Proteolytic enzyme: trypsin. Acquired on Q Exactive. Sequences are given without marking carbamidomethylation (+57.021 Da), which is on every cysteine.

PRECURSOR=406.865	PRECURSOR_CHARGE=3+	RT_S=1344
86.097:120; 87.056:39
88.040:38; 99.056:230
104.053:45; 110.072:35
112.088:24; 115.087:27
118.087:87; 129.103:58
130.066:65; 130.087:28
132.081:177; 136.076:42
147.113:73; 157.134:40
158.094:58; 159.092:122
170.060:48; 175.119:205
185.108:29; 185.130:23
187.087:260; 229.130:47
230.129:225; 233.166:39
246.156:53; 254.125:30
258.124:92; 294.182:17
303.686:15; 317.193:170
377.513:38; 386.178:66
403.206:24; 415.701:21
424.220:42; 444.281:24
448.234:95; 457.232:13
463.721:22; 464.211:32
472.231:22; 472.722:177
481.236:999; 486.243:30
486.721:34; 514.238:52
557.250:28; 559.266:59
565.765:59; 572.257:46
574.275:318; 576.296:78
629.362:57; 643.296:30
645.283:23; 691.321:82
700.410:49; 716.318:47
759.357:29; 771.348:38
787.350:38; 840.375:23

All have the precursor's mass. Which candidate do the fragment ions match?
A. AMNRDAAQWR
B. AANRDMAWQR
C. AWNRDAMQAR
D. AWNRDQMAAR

AWNRDQMAAR, listed as D. Matches (b and y ions) = 2 for A, 3 for B, 9 for C and 12 for D.

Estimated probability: 99%
Peak identities: 87.056 is immonium N, 88.040 is immonium D, 104.053 is immonium M, 112.088 is immonium R-NH3, 158.094 is y1-NH3, 159.092 is immonium W, 175.119 is y1, 229.130 is y2-NH3, 230.129 is a2, 246.156 is y2, 258.124 is b2, 317.193 is y3, 386.178 is b6++, 415.701 is y7-NH3++, 448.234 is y4, 457.232 is internal WNR, 472.231 is y8-H2O++, 472.722 is y8-NH3++, 481.236 is y8++, 514.238 is internal NRDQ, 559.266 is y5-NH3, 565.765 is y9-NH3++, 572.257 is internal WNRD, 574.275 is y9++, 576.296 is y5, 643.296 is b5, 691.321 is y6, 771.348 is b6